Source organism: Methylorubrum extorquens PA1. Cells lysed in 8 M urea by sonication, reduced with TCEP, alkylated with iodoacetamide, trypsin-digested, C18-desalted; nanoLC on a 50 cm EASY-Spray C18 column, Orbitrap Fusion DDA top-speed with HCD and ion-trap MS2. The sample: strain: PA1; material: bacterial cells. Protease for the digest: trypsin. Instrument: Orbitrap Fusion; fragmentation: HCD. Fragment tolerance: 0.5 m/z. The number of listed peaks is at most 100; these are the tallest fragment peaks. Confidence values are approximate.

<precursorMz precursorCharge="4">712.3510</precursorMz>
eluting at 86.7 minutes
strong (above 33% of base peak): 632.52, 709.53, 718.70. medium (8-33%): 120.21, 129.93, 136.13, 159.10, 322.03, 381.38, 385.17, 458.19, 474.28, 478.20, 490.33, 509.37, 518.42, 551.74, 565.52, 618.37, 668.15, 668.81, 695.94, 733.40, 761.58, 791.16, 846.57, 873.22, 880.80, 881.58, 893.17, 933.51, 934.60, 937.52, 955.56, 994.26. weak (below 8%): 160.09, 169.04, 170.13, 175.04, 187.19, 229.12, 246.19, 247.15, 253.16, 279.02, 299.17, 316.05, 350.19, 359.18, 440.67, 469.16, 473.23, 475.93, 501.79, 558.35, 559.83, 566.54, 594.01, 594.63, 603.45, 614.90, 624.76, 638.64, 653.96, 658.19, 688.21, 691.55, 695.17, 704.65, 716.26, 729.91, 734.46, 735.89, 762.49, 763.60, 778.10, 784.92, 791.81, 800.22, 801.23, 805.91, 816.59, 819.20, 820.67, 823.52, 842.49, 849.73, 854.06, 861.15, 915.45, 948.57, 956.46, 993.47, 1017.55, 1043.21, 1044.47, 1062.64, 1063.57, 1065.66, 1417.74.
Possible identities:
  RVPSHIEESLDATYWESLDQMLAR (near certain)
Theoretical neutral mass: 2845.3705 Da; Error: +1.5 ppm; Explained intensity: 44%; Bonds covered: 13 of 23; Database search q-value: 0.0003; From protein: D-glycerate dehydrogenase (BK022_06510, A0A1S1P7U0); Location: 186-209; Taxon: Methylorubrum extorquens; Order taken from the database: R1-S9, L10-D11, Y14-W15
Ion assignments: 136.13 imm. Y, 159.10 imm. W, 175.04 y1, 229.12 y2-NH3, 246.19 y2, 359.18 y3, 490.33 y4, 518.42 b9++, 618.37 y5, 632.52 b11++, 668.15 b12++, 709.53 b13-H2O++, 718.70 b13++, 733.40 y6, 734.46 y6 M+1, 791.16 b14-H2O++, 846.57 y7, 893.17 b15++, 915.45 y8-H2O, 933.51 y8, 934.60 y8 M+1, 1017.55 b9-H2O, 1062.64 y9, 1417.74 b13-H2O